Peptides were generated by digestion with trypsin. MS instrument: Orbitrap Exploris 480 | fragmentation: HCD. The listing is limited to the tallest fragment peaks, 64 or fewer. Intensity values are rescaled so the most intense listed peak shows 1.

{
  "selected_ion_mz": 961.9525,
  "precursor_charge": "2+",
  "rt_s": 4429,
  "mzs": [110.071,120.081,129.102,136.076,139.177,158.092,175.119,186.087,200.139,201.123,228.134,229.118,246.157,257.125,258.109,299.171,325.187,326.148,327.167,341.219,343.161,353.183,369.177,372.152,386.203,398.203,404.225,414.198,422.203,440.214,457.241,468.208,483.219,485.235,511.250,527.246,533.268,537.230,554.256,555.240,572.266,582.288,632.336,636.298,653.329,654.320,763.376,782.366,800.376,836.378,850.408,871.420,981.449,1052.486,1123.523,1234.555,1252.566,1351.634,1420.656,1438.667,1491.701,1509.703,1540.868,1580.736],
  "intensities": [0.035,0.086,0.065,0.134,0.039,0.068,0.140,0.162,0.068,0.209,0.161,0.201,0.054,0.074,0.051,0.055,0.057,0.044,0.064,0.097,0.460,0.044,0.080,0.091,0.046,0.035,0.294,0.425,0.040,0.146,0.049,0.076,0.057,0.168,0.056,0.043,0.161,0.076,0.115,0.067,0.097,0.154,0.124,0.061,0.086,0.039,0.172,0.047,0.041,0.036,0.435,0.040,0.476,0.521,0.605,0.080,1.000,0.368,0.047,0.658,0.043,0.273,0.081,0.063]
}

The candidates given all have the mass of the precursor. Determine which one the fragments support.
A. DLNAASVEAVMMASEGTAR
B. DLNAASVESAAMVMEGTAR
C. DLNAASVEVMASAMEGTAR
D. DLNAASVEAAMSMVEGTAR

Answer: D

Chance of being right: 99%
Explained peaks: {"y(1)": 175.119, "y(2)": 246.157, "y(4)": 404.225, "y(5)": 533.268, "y(6)": 632.336, "y(7)": 763.376, "y(8)": 850.408, "y(9)": 981.449, "y(10)": 1052.486, "y(11)": 1123.523, "y(12)": 1252.566, "y(13)": 1351.634, "y(14)": 1438.667, "y(15)": 1509.703, "y(16)": 1580.736, "b(2)": 229.118, "b(3)": 343.161, "b(4)": 414.198, "b(5)": 485.235, "b(6)": 572.266, "b(8)": 800.376, "b(9)": 871.420, "y(1)-NH3": 158.092, "y(12)-H2O": 1234.555, "y(14)-H2O": 1420.656, "y(15)-H2O": 1491.701, "b(5)-NH3": 468.208, "b(6)-H2O": 554.256, "b(6)-NH3": 555.240, "b(7)-H2O": 653.329, "b(8)-H2O": 782.366, "a(2)": 201.123, "a(4)": 386.203, "a(5)": 457.241, "int NA": 186.087, "int LN-CO": 200.139, "int LN": 228.134, "int NAA": 257.125, "int LNA": 299.171}